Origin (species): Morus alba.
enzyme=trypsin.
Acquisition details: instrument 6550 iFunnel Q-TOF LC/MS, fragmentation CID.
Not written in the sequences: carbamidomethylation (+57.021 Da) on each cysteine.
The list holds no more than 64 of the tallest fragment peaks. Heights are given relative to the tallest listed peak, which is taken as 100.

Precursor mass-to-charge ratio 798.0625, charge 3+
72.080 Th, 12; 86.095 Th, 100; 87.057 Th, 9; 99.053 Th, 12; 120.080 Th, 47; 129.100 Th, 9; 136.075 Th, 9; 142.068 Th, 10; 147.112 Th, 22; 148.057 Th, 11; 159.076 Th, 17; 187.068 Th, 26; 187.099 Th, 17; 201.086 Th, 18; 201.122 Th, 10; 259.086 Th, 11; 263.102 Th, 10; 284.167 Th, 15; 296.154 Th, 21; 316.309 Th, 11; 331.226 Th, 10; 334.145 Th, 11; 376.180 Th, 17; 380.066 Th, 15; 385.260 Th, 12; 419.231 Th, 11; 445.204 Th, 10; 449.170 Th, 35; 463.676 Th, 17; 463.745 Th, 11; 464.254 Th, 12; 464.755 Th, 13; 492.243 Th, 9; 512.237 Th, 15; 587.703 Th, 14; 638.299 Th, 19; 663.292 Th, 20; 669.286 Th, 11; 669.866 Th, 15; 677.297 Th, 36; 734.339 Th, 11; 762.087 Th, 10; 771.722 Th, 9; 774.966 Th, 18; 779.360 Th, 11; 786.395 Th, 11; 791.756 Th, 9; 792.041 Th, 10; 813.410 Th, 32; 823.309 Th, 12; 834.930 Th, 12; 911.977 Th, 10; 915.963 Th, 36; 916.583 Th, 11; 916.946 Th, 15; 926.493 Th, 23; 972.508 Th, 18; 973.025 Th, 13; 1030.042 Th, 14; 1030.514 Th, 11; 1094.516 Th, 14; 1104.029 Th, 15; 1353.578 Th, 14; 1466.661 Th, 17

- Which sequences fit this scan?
  DAFDLYDVDKNGLISAEELHK
Conf.: 0.99
Competing matches: -

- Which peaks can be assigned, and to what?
  y1 = 147.112, y2 = 284.167, y7 = 813.410, y8 = 926.493, y8++ = 463.745, y12++ = 669.866, y16++ = 915.963, y17++ = 972.508, b2 = 187.068, b3 = 334.145, b4 = 449.170, b12 = 1353.578, b12++ = 677.297, b13 = 1466.661, y1-H2O = 129.100, y5-NH3 = 638.299, a2 = 159.076, p-H2O+++ = 792.041, internal AE = 201.086, internal IS = 201.122, internal FD = 263.102, immonium V = 72.080, immonium L/I = 86.095, immonium F = 120.080, immonium Y = 136.075

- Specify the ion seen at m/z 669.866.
  m/z 669.866 is due to y12++, that is, the last 12 residues (KNGLISAEELHK), charge 2+.

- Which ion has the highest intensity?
  m/z 86.095 is identified as immonium L/I, representing the immonium ion of leucine or isoleucine.

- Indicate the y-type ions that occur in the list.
  y1, y2, y7, y8, y12, y16 and y17.

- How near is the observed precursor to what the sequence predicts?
  The theoretical value, m/z 798.0604, yields a relative error of +2.6 ppm.